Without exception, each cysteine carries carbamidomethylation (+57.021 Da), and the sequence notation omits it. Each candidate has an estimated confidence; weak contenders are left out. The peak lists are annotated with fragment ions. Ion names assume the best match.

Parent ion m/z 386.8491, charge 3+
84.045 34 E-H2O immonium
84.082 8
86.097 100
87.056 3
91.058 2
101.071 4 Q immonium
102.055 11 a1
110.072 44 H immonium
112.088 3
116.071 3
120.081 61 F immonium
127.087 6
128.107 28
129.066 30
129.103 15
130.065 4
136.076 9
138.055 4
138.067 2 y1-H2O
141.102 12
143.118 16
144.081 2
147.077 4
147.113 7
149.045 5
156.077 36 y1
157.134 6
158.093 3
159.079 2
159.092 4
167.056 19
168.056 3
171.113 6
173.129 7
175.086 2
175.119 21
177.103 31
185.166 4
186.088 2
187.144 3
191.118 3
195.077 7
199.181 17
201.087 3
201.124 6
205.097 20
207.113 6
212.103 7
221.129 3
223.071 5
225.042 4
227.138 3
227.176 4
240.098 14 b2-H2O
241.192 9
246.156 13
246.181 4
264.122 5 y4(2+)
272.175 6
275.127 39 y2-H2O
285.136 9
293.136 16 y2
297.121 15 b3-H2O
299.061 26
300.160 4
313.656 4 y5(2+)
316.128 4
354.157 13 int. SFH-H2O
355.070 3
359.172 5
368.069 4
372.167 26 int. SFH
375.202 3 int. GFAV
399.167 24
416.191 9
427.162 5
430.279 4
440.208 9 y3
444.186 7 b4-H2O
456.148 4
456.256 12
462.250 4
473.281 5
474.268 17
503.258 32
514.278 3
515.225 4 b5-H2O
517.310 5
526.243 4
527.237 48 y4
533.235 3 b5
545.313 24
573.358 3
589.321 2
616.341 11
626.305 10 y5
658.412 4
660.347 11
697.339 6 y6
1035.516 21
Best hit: EQGFAVSFHH - very strong
PTMs: none
Monoisotopic mass: 1157.5254 Da
Error: +0.1 ppm
Intensity explained: 35%
Cleavages seen: 6 of 9
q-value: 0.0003
Measured neutral mass: 1157.525 Da

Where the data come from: Sample: Enterobacter cloacae. Sample conditions: strain: ATCC 23355; material: cell lysate; extract: streptavidin enrichment of click-labelled proteins. Proteins were proteolysed with trypsin. Spectra from Q Exactive Plus. Note that fragments of known charge are reported as if singly charged.